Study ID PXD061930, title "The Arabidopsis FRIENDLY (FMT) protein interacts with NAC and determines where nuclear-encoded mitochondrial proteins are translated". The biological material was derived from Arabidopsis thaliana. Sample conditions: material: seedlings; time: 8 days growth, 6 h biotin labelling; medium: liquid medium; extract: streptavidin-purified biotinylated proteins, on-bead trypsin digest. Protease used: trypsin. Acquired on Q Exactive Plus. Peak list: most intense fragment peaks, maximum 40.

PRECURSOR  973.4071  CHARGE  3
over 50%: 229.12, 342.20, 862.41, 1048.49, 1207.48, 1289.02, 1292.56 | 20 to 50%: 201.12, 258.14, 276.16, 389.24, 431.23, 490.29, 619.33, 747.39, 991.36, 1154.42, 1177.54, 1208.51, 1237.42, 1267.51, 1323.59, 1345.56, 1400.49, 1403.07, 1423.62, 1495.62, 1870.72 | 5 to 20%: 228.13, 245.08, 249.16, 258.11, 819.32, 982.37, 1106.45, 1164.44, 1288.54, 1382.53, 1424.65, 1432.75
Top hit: IDIYSDTRDEDGDMDEWDQETLEK
Confidence in the match: 99%
Other contenders: none
Chemical formula: C121H180N30O52S
Mass error: -3.0 ppm
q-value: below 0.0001
Stretches of unproven order: S5-D6, T7-D13, E23-K24
Peak identities: {"229.12": "b(2)", "862.41": "y(7)", "1048.49": "y(8)", "1289.02": "y(21)^2+", "342.20": "b(3)", "1207.48": "y(20)^2+", "1292.56": "y(10)", "201.12": "a(2)", "1495.62": "b(13)", "619.33": "y(5)", "1177.54": "y(9)", "747.39": "y(6)", "1345.56": "y(22)^2+", "490.29": "y(4)", "1403.07": "y(23)^2+", "258.14": "y(2)-H2O", "1423.62": "y(11)", "276.16": "y(2)", "389.24": "y(3)", "1870.72": "b(16)", "245.08": "DE internal", "1106.45": "y(18)^2+", "258.11": "QE internal"}